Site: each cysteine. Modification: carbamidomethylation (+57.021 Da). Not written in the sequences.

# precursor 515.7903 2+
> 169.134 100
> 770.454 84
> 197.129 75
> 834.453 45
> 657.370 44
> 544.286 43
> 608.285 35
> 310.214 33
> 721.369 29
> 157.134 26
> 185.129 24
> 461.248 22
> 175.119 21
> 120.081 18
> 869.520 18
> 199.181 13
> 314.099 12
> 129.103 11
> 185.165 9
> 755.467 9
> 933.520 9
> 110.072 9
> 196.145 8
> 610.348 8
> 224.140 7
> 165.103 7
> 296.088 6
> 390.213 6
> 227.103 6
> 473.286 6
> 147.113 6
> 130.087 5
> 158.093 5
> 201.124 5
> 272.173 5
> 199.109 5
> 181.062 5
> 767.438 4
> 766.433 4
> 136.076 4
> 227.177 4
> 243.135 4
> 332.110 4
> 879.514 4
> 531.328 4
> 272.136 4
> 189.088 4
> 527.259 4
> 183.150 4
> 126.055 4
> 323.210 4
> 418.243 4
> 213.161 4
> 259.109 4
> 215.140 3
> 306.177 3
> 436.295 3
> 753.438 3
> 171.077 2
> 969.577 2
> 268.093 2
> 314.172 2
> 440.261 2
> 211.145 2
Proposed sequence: PVLIM[+15.9949]ATNR
Chance of being right: 99%
Other contenders: none close
Calculated monoisotopic mass: 1029.5641 Da; Mass error: +1.9 ppm; Explained intensity: 69%; Protein match: RuvB-like 2 (RUVBL2, Q9Y230); Position in protein: 322-330; Protein's organism: Homo sapiens; Precursor neutral mass: 1029.566 Da; Order not fixed by the main ion series: T7-N8
Interpreted peaks: {"y1-NH3": 158.093, "a2": 169.134, "y1": 175.119, "internal-VL-CO": 185.165, "b2": 197.129, "internal-LI-CO": 199.181, "internal-VL": 213.161, "internal-LI": 227.177, "y2-NH3": 272.136, "b3": 310.214, "y3": 390.213, "y4": 461.248, "y5-CH4SO": 544.286, "y5": 608.285, "y6-CH4SO": 657.370, "y6": 721.369, "y7-CH4SO": 770.454, "y7": 834.453, "y8-CH4SO": 869.520, "y8": 933.520}

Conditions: Sample from Homo sapiens. Fragment ions were generated by HCD.